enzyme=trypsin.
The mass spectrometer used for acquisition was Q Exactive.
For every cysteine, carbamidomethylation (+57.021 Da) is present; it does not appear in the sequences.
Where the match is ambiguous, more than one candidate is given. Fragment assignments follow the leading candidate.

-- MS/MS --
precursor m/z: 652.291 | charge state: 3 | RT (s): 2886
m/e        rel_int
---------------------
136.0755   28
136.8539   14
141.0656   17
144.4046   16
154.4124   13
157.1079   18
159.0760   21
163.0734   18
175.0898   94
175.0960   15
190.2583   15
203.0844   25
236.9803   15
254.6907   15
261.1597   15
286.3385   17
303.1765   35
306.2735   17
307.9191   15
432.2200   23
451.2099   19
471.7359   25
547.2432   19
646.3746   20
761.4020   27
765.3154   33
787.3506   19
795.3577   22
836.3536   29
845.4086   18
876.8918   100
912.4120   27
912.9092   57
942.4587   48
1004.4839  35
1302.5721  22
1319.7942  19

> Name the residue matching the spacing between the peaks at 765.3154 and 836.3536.
Subtraction gives 71.0382, which matches the residue mass of alanine (A) (71.0371).

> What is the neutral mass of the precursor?
The expression (m/z − 1.00728) × 3 evaluates to 1953.851 Da.

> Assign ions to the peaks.
136.08: immonium Y, 141.07: int SA-H2O, 157.11: y1-H2O, 159.08: int SA, 175.09: a2, 203.08: b2, 303.18: y2, 432.22: y3, 451.21: int YMR, 547.24: y4, 765.32: y6, 795.36: y15 2+, 836.35: y7, 876.89: y16 2+, 912.41: y17 2+, 912.91: y17 2+ M+1, 1302.57: y13

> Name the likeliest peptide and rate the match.
- MAYMRPPGGSAASMDEQR (prob. 99%)

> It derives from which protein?
Vigilin (HDLBP, A0A671VJ82), residues 1209 to 1226.

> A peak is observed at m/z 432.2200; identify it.
The peak at m/z 432.2200 belongs to y3, i.e. the last 3 residues (EQR), charge 1+.

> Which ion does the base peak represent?
The peak at m/z 876.8918 belongs to y16 2+, i.e. the last 16 residues (YMRPPGGSAASMDEQR), charge 2+.